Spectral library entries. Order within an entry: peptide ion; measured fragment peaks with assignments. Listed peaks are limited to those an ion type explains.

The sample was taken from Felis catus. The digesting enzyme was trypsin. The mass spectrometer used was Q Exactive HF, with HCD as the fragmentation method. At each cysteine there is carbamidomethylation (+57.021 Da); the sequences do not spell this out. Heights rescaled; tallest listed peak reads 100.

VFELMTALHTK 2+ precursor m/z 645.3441
102.056=18 "immonium E"
104.053=11 "immonium M"
110.072=62 "immonium H"
120.081=100 "immonium F"
129.103=89 "y1-H2O"
130.087=13 "y1-NH3"
147.113=16 "y1"
219.150=37 "a2"
247.145=19 "b2"
248.161=13 "y2"
367.209=5 "y3-H2O"
376.188=20 "b3"
385.220=11 "y3"
670.384=7 "y6"
801.434=8 "y7"
How sure: confident, 99%

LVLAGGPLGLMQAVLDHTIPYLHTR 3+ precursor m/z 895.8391
185.129=10 "internal LA"
185.165=86 "a2"
211.144=4 "internal PL"
212.103=11 "internal GGP"
213.160=100 "b2"
242.150=10 "internal LAG"
260.107=6 "internal MQ"
268.166=12 "internal GPL"
276.167=8 "y2"
284.197=8 "internal VLA"
299.172=10 "internal QAV"
325.187=7 "internal GGPL"
326.244=26 "b3"
331.144=6 "internal MQA"
341.219=6 "internal VLAG"
381.250=6 "internal PLGL"
397.282=4 "b4"
412.253=4 "internal QAVL"
413.227=14 "y3"
430.214=5 "internal GLMQ"
526.313=6 "y4"
569.314=4 "y9++"
640.350=3 "internal PLGLMQ"
689.377=3 "y5"
768.415=6 "y13++"
769.404=7 "y6-NH3"
786.427=86 "y6"
823.941=4 "y14-NH3++"
832.448=3 "y14++"
897.971=11 "y15++"
899.512=15 "y7"
954.515=5 "y16++"
974.515=4 "y17-NH3++"
983.025=17 "y17++"
1000.559=19 "y8"
1039.563=4 "y18++"
1088.097=9 "y19++"
1119.607=4 "y9-H2O"
1120.596=3 "y9-NH3"
1137.619=48 "y9"
1145.121=8 "y21++"
1180.641=7 "y22++"
1252.646=22 "y10"
1365.730=28 "y11"
1464.797=17 "y12"
1535.836=18 "y13"
1646.875=5 "y14-NH3"
1663.895=10 "y14"
1794.943=18 "y15"
1965.038=4 "y17"
How sure: confident, 99%

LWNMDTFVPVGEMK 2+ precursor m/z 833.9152
120.081=64 "immonium F"
129.103=52 "y1-H2O"
130.087=16 "y1-NH3"
147.113=25 "y1"
159.092=55 "immonium W"
272.176=28 "a2"
278.153=14 "y2"
300.171=29 "b2"
414.212=12 "b3"
464.217=20 "y4"
642.330=13 "y6-H2O"
660.336=100 "y6"
759.405=20 "y7"
1122.542=7 "y10"
How sure: confident, 99%